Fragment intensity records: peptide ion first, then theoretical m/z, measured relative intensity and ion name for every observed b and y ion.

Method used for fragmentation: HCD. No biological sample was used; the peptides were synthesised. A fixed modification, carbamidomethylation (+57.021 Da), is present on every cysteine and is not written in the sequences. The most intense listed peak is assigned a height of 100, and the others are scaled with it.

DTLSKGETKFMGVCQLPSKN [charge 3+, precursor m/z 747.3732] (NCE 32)
[133.061,20] y1; [217.082,38] b2; [261.156,28] y2; [330.166,11] b3; [348.188,12] y3
[417.198,15] b4; [423.711,2] y7^2+; [445.241,100] y4; [545.293,16] b5; [554.288,10] b10^2+
[567.276,2] y10^2+; [602.314,5] b6; [619.808,5] b11^2+; [686.383,5] y6; [697.853,4] b13^2+
[704.857,3] y12^2+; [731.357,13] b7; [755.381,6] y13^2+; [777.868,5] b14^2+; [832.405,12] b8
[841.897,13] b15^2+; [846.414,23] y7; [848.413,15] y15^2+; [898.440,10] b16^2+; [912.461,7] y16^2+
[945.482,8] y8; [955.977,12] y17^2+; [960.500,10] b9; [1002.504,24] y9; [1012.519,5] y18^2+
[1107.568,4] b10; [1133.544,10] y10; [1238.609,3] b11; [1280.613,5] y11

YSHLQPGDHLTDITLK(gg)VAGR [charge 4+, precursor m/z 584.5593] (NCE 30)
[175.119,8] y1; [232.140,20] y2; [251.126,4] b4^2+; [303.178,57] y3; [322.696,22] y5^2+
[379.238,19] y6^2+; [388.162,15] b3; [402.246,100] y4; [429.761,5] y7^2+; [486.303,2] y8^2+
[501.246,13] b4; [518.236,10] b9^2+; [569.644,3] y15^3+; [574.778,10] b10^2+; [625.302,10] b11^2+
[629.304,21] b5; [644.384,59] y5; [682.815,77] b12^2+; [695.711,3] y18^3+; [726.357,5] b6
[739.357,33] b13^2+; [757.468,24] y6; [789.881,33] b14^2+; [846.423,16] b15^2+; [853.963,8] y15^2+
[858.516,8] y7; [898.405,6] b8; [1035.464,5] b9; [1249.596,2] b11

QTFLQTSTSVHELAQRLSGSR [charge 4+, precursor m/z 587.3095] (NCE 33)
[175.119,11] y1; [230.114,16] b2; [377.182,3] b3; [402.228,2] y7^2+; [406.204,3] y4
[418.562,36] y11^3+; [437.746,8] y8^2+; [451.585,7] y12^3+; [480.595,11] y13^3+; [490.266,5] b4
[494.288,23] y9^2+; [514.278,21] y14^3+; [519.289,5] y5; [543.289,24] y15^3+; [558.810,48] y10^2+
[576.971,33] y16^3+; [618.325,5] b5; [619.657,6] y17^3+; [627.339,100] y11^2+; [657.352,5] y18^3+
[676.873,26] y12^2+; [706.375,2] y19^3+; [719.372,3] b6; [720.389,53] y13^2+; [736.873,3] b13^2+
[770.913,43] y14^2+; [772.391,3] b14^2+; [806.404,5] b7; [814.429,62] y15^2+; [864.953,71] y16^2+
[928.982,22] y17^2+; [985.524,3] y18^2+

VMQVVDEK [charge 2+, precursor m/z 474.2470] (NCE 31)
[147.113,18] y1; [231.116,35] b2; [245.629,3] y4^2+; [276.155,75] y2; [359.175,39] b3
[391.182,64] y3; [424.713,9] y7^2+; [458.243,8] b4; [490.251,69] y4; [589.319,84] y5
[717.378,100] y6; [848.418,59] y7

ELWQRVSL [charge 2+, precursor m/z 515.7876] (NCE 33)
[132.102,23] y1; [219.134,25] y2; [243.134,9] b2; [394.724,10] y6^2+; [474.303,33] y4
[602.362,67] y5; [713.373,8] b5; [788.441,100] y6; [812.441,5] b6; [899.473,3] b7
[901.525,3] y7